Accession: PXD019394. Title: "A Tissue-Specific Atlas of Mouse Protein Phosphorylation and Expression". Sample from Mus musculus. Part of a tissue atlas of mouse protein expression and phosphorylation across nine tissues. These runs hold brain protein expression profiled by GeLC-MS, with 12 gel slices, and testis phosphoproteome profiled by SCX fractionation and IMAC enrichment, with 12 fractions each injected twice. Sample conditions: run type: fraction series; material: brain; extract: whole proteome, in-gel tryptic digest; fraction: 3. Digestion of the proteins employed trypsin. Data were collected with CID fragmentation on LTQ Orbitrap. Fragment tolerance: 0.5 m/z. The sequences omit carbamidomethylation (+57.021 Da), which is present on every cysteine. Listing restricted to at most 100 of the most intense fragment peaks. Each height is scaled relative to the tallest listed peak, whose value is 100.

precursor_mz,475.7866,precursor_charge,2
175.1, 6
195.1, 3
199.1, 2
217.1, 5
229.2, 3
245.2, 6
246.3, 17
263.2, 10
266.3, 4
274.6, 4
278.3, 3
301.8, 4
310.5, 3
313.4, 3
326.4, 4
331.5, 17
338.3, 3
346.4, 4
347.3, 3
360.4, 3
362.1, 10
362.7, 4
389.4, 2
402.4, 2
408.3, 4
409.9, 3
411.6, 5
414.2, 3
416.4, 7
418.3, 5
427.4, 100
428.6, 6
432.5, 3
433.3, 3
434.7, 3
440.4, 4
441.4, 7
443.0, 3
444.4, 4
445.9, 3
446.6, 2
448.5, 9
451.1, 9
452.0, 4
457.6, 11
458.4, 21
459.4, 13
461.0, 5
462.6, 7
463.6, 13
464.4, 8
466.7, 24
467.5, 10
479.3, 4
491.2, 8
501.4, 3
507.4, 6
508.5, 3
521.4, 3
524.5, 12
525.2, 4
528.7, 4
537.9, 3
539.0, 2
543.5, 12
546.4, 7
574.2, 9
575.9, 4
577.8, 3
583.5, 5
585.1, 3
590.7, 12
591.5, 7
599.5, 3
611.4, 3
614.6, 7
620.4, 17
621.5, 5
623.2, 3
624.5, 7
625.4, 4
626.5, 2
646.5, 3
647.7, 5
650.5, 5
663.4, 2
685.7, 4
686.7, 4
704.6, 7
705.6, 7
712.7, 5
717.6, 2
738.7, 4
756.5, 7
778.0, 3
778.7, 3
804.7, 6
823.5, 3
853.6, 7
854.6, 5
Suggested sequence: PPAAAVLPSK - almost certain, 99%
PTMs: none
Theoretical neutral mass: 949.5597 Da
Precursor mass error: -1.1 ppm
Matched intensity: 32%
Taxon: Mus musculus
Measured neutral mass: 949.559 Da
Peptide ends: one end was not made by the enzyme
Ions assigned:
- y_3, 331.5
- y_4, 444.4
- y_5, 543.5
- y_9, 853.6
- y_9 2+, 427.4
- b_2, 195.1
- b_3, 266.3
- b_5, 408.3
- b_6, 507.4
- b_7, 620.4
- b_8, 717.6
- b_9, 804.7
- p-H2O 2+, 466.7
- b_7 13C, 621.5